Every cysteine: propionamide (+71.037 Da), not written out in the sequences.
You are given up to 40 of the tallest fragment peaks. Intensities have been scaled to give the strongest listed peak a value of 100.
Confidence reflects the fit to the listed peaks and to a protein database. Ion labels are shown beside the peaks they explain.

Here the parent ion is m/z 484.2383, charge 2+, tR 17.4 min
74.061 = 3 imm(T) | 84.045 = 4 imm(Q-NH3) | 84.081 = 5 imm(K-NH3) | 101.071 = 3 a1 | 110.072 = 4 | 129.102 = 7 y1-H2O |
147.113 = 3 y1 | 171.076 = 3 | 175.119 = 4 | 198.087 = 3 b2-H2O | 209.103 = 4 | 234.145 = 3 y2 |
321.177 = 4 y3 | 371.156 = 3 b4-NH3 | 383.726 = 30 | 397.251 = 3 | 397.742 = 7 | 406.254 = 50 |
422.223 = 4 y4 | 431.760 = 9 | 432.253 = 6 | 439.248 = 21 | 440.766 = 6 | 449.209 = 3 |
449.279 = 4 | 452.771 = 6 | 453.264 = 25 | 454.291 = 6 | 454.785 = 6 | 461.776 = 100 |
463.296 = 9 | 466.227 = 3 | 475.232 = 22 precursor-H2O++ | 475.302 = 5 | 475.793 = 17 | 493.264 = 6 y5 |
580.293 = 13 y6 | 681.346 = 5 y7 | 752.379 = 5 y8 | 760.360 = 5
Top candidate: QSATSATSSK - secure
PTMs: none
Chemical formula: C37H66N12O18
Precursor mass error: +0.3 ppm
Explained intensity: 22%
Backbone bonds with an ion: 8 of 9

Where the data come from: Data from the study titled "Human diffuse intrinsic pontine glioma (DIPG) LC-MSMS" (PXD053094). This one is from Homo sapiens. Conditions of this sample: material: anti-Flag immunoprecipitate from whole-cell lysate; extract: Flag affinity pull-down, SDS-PAGE gel bands. Enzyme: trypsin. Recorded with HCD fragmentation (instrument: Q Exactive HF).